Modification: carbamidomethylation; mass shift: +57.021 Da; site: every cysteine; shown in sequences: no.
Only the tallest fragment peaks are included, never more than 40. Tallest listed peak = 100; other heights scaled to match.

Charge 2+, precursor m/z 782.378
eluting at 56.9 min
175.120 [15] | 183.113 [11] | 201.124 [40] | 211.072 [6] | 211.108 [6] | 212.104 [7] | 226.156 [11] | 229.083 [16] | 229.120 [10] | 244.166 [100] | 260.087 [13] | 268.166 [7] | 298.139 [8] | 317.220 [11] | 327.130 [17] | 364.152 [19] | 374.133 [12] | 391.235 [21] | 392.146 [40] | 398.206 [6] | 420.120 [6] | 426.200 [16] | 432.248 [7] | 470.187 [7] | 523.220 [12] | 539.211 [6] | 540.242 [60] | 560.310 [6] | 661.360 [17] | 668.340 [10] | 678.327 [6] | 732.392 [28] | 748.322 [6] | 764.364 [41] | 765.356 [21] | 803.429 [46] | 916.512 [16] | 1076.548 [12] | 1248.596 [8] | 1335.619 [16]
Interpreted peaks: 317.220 [y3] | 432.248 [y4] | 560.310 [y5] | 661.360 [y6] | 732.392 [y7] | 803.429 [y8] | 916.512 [y9] | 1076.548 [y10] | 1248.596 [y12] | 1335.619 [y13] | 229.120 [b2] | 211.108 [b2-H2O] | 298.139 [b3-H2O] | 470.187 [b5-H2O] | 201.124 [a2] | 260.087 [int(SGD)] | 420.120 [int(SGDC)]
First choice: EVSGDCLAATQDGLK (90%)
Modifications: only the fixed ones
Elemental formula: C63H106N18O26S
Explained intensity: 35%
Cleavages seen: 10 of 14
Protein match: Hemolin (A0A8R2M820)
Observed mass: 1562.741 Da
Residues the ladder does not order: E1-V2, G4-D5, G13-K15

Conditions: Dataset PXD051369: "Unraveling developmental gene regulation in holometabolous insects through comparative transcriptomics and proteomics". Organism(s): Bombyx mori. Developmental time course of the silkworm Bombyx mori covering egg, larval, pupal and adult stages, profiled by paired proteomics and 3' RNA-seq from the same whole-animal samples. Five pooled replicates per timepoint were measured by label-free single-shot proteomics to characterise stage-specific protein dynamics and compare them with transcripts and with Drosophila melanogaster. Experimental condition: material: whole animal; time: pupa, day 3 post-pupation; stage: pupa. Enzyme used for proteolysis: trypsin. Mass spectrometer: Orbitrap Exploris 480. Fragmentation method: HCD.